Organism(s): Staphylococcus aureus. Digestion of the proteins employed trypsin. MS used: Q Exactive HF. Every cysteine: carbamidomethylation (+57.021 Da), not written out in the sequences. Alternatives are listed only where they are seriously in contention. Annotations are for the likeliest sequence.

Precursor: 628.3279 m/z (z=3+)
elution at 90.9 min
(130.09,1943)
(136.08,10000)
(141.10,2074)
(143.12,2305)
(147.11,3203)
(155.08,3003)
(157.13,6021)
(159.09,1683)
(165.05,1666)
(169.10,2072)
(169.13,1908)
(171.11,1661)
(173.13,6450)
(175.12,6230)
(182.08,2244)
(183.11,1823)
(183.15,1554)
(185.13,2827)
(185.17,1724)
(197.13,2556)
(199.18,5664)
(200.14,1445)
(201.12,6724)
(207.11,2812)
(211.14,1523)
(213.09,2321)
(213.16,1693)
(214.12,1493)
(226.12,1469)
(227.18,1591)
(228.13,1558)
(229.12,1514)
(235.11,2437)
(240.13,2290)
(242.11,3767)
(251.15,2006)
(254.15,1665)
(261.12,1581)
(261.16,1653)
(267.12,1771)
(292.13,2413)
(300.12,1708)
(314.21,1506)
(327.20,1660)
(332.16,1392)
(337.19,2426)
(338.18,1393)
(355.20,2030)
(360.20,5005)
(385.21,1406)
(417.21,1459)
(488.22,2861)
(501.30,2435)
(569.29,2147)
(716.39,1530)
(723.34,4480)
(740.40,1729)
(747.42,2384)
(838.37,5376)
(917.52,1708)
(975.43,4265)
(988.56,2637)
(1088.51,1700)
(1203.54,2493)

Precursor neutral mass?
That works out to 1881.962 Da: (m/z − 1.00728) × 3.

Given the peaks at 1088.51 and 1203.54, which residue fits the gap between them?
Between the peaks lies a gap of 115.03, matching aspartate (D), for which the residue mass is 115.03.

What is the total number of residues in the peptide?
Peptide length = 17 residues.

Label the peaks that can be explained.
y1 (175.12), y3 (360.20), y6 (723.34), y7 (838.37), y8 (975.43), y8++ (488.22), y9 (1088.51), y10 (1203.54), b2 (227.18), a2 (199.18), internal PGS (242.11), internal LPGS (355.20), internal PGSLVD (569.29)

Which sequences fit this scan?
#1 LLPGSLVDIHN[Deamidated]FTDANR (99%)

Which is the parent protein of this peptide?
DNA-directed RNA polymerase subunit beta' (rpoC, P60284), residues 1092 to 1108.

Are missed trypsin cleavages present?
No missed sites.